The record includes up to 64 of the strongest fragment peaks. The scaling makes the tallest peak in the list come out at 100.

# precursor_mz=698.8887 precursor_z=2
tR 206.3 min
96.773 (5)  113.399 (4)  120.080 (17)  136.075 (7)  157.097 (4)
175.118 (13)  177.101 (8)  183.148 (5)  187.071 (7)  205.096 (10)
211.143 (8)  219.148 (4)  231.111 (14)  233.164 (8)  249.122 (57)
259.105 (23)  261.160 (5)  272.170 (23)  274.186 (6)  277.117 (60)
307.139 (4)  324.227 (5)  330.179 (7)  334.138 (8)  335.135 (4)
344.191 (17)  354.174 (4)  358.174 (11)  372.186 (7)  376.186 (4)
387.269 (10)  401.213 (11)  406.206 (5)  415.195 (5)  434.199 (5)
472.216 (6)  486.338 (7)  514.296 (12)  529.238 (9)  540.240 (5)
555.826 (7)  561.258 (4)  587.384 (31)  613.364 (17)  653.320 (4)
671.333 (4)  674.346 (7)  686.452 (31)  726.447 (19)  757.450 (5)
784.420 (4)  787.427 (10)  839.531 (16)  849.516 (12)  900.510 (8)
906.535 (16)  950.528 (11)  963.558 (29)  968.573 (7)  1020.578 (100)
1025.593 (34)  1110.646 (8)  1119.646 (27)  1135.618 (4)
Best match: SGGGLGELLVLEPR (very high)
Mods: none; Intensity explained: 26%; Bonds covered: 10 of 13; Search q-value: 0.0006; Precursor neutral mass: 1395.763 Da; Stretches of unproven order: S1-G4
Labelled peaks: 175.12: y1; 272.17: y2; 401.21: y3; 514.30: y4; 613.36: y5; 726.45: y6; 839.53: y7; 968.57: y8; 1025.59: y9; 259.11: b4; 372.19: b5; 671.33: b8; 784.42: b9; 354.17: b5-H2O; 540.24: b7-H2O; 653.32: b8-H2O; 344.19: a5
Looks chimeric with: EFVGGGYVTVLVR, charge 2, m/z 698.39; its peaks: 274.19: y2; 277.12: b2; 376.19: b3; 387.27: y3; 486.34: y4; 587.38: y5; 686.45: y6; 849.52: y7; 906.54: y8; 963.56: y9; 1020.58: y10; 1119.65: y11

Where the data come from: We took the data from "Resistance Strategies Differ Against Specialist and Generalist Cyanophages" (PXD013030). The sample: organism: Synechococcus; treatment: cyanophage infection. Cleavage enzyme: trypsin. These are HCD spectra acquired on Q Exactive.